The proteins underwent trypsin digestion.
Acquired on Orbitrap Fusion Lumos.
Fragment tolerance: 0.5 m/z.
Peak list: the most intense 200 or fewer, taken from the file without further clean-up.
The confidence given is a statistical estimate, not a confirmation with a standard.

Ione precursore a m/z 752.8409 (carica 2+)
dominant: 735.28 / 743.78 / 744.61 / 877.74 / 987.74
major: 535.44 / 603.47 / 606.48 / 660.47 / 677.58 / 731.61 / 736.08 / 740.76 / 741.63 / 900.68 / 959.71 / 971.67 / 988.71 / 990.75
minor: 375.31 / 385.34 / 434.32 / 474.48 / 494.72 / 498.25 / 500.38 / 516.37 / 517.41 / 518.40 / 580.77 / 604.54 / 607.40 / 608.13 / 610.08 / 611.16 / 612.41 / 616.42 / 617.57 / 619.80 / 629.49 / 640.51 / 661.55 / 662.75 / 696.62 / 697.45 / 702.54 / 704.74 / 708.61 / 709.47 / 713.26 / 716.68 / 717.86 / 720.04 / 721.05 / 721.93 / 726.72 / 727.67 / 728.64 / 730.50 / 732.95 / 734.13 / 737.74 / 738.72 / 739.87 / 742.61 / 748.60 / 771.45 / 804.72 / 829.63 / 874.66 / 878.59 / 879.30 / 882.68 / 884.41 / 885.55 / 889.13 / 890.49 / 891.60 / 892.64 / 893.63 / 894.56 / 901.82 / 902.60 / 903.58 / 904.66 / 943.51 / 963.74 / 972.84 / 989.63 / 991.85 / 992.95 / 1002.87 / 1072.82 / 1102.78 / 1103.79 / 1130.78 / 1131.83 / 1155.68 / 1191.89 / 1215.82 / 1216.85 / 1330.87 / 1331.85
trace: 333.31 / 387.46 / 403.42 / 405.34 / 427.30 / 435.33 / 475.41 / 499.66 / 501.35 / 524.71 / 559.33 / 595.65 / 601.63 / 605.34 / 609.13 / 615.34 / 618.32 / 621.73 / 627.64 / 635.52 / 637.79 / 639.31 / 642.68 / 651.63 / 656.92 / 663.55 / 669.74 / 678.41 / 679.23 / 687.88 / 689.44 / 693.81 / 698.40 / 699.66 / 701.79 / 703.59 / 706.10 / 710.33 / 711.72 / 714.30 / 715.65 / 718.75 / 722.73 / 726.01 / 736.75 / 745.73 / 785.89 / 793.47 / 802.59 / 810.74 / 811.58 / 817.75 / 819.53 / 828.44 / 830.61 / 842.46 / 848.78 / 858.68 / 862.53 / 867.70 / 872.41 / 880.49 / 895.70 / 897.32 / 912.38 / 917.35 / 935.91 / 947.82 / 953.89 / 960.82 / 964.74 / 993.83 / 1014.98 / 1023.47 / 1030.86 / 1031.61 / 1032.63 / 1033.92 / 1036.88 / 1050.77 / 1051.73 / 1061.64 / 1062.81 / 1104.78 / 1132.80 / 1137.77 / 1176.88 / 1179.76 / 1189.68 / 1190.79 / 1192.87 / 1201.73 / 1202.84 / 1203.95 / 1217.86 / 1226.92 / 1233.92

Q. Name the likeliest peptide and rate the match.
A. (+42.01)-ADSSDPSSIEVAER
Est. probability: 0.99
Other candidates: none in contention

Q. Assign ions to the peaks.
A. 987.74 y9, 743.78 precursor-H2O++, 988.71 y9 13C, 603.47 y5, 375.31 y3 or a4, 1102.78 y10, 771.45 b8-H2O, 474.48 y4, 385.34 b4-H2O, 518.40 b5, 716.68 y6, 1103.79 y10 13C, 604.54 y5 13C, 890.49 y8, 1031.61 b10, 615.34 b6, 1201.73 b12, 1189.68 y11, 475.41 y4 13C

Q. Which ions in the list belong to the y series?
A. y4, y5, y6, y8, y9, y10 and y11.